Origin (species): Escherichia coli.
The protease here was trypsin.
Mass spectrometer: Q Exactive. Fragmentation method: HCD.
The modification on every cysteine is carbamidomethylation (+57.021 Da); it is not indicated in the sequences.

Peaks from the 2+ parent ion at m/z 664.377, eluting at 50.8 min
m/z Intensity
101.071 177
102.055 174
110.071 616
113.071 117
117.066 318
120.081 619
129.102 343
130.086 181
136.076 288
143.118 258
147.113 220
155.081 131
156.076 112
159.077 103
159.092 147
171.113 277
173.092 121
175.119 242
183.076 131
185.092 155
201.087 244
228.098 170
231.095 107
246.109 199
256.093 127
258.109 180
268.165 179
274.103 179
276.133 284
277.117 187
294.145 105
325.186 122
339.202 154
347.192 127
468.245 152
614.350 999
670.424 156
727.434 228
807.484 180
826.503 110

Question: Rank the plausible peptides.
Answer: IGTTEVIPGLAEK, probability 0.99

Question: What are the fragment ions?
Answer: 102.055 imm. E, 129.102 y1-18, 130.086 y1-17, 143.118 a2, 147.113 y1, 171.113 b2, 268.165 internal IPG, 339.202 internal PGLA, 347.192 y3, 468.245 internal PGLAE, 614.350 y6, 727.434 y7, 826.503 y8

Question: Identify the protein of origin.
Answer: Dipeptide-binding protein (dppA, P23847), residues 69 to 81.

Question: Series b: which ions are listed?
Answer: b2.